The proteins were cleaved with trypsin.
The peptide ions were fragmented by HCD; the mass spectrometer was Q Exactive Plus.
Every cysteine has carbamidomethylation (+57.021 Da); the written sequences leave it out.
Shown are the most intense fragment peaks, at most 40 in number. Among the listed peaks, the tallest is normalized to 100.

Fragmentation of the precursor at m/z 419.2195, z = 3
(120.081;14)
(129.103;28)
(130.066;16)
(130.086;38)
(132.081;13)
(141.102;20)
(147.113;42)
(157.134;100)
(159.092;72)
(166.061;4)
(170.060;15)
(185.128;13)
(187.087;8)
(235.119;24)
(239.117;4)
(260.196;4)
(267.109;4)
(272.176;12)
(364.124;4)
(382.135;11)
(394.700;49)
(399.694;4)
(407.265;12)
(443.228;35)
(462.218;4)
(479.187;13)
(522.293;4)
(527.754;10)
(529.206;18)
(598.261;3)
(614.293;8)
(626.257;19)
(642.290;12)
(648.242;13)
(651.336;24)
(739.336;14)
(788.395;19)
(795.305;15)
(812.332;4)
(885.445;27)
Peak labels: [(120.08, "immonium F"), (129.10, "y(1)-H2O"), (130.09, "y(1)-NH3"), (147.11, "y(1)"), (157.13, "a(2)"), (159.09, "immonium W"), (185.13, "b(2)"), (235.12, "int(PH)"), (260.20, "y(2)"), (267.11, "int(HE)"), (364.12, "int(HED-H2O)"), (382.14, "int(HED)"), (394.70, "y(6)^2"), (407.27, "y(3)"), (443.23, "y(7)^2"), (479.19, "int(PHED)"), (522.29, "y(4)"), (527.75, "y(8)-NH3^2"), (529.21, "int(HEDF)"), (626.26, "int(PHEDF)"), (651.34, "y(5)"), (739.34, "int(PHEDFI)"), (788.40, "y(6)"), (885.45, "y(7)")]
What it could be:
  ALWPHEDFIK	0.99
Mods: none | Molecular formula: C61H86N14O15 | Cleavages seen: 8 of 9 | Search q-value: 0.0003 | Residues the ladder does not order: A1-L2